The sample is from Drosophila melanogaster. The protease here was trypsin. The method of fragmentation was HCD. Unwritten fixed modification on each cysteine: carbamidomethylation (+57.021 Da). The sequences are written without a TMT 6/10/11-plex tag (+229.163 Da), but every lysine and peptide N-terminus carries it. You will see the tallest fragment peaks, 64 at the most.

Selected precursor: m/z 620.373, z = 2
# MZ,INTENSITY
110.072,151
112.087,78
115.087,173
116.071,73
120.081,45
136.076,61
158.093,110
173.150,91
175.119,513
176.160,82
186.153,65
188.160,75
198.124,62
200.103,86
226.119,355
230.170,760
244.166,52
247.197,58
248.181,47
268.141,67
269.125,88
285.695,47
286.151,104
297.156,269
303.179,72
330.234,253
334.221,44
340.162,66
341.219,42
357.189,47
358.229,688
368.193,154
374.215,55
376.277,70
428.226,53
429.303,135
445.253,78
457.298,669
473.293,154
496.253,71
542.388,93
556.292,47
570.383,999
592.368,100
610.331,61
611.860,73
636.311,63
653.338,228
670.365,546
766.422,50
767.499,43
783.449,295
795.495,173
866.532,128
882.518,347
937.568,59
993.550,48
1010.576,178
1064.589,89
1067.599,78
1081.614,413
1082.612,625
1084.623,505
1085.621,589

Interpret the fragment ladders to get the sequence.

The neutral mass calculated from the precursor m/z 620.373 and charge 2+ is 1238.731 Da.

The y ladder begins at 19.018 (water plus a proton) and is read from the C-terminus:
y1 175.119: +156.101 = R
y2 303.179: +128.060 = Q
y3 374.215: +71.036 = A
y4 445.253: +71.038 = A
y6 670.365: +225.112 = possibly P + Q
y7 783.449: +113.084 = L/I
y8 882.518: +99.069 = V
From the last y ion up to MH+: 357.22 = Q with the terminal +229.16

Here is the b series, read from the N-terminus and starting from a proton (1.007):
b1 358.229: +357.222 = Q with the terminal +229.16
b2 457.298: +99.069 = V
b3 570.383: +113.085 = L/I
b5 795.495: +225.112 = possibly P + Q
b6 866.532: +71.037 = A
b7 937.568: +71.036 = A
Step from the final b ion to the whole peptide (MH+ - H2O): 284.16 = possibly Q + R

Putting the steps together: QVL[gap 225.112]AAQR. This is not a full sequence. L = Leu or Ile.

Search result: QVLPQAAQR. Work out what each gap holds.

The gap of 225.112 is PQ, calculated 225.111.
Whole peptide: calculated 1238.730 Da, measured 1238.731.

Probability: 99%
Peak labels: y1 175.119 | y2 303.179 | y3 374.215 | y4 445.253 | y6 670.365 | y7 783.449 | y8 882.518 | b1 358.229 | b2 457.298 | b3 570.383 | b5 795.495 | b6 866.532 | b7 937.568 | y1-NH3 158.093 | y2-NH3 286.151 | y3-NH3 357.189 | y4-NH3 428.226 | y6-NH3 653.338 | y7-NH3 766.422 | a1 330.234 | a2 429.303 | a3 542.388 | a5 767.499 | prec-NH3 2+ 611.860 | int. PQ-CO 198.124 | int. QA 200.103 | int. PQ 226.119 | int. PQA 297.156 | int. PQAA 368.193 | int. PQAAQ 496.253 | immonium R-NH3 112.087 | intact tag 230.170